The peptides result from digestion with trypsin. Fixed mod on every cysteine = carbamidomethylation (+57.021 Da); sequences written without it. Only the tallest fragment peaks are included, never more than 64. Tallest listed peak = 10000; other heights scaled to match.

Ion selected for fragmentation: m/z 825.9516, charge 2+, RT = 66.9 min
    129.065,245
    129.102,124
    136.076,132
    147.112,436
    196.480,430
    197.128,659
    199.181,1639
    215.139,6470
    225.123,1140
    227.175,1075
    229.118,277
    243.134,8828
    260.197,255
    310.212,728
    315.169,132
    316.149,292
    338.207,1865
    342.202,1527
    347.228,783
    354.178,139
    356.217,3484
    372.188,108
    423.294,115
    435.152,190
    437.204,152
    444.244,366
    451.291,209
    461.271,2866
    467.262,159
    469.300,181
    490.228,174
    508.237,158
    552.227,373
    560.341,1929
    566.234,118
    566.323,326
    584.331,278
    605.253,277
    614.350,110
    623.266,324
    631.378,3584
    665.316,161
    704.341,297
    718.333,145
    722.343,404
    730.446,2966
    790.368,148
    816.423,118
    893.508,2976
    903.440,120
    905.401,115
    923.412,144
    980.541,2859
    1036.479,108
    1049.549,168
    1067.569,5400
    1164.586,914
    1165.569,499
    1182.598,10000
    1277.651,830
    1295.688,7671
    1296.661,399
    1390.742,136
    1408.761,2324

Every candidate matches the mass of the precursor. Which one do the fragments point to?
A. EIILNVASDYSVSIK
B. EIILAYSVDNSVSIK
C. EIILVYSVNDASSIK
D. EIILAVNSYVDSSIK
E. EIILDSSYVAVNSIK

The answer is E, EIILDSSYVAVNSIK. The counts of b and y ions that match are 9 for A, 9 for B, 9 for C, 9 for D and 17 for E.

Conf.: firm, 99%
Identified fragments:
147.112,y1
260.197,y2
347.228,y3
461.271,y4
560.341,y5
631.378,y6
730.446,y7
893.508,y8
980.541,y9
1067.569,y10
1182.598,y11
1295.688,y12
1408.761,y13
243.134,b2
356.217,b3
469.300,b4
584.331,b5
129.102,y1-18
444.244,y4-17
614.350,y6-17
1049.549,y10-18
1164.586,y11-18
1165.569,y11-17
1390.742,y13-18
225.123,b2-18
338.207,b3-18
451.291,b4-18
566.323,b5-18
903.440,b8-18
215.139,a2
199.181,int II-28
227.175,int II
229.118,int LD
316.149,int LDS
342.202,int ILD
372.188,int AVNS
437.204,int SSYV
136.076,Imm-Y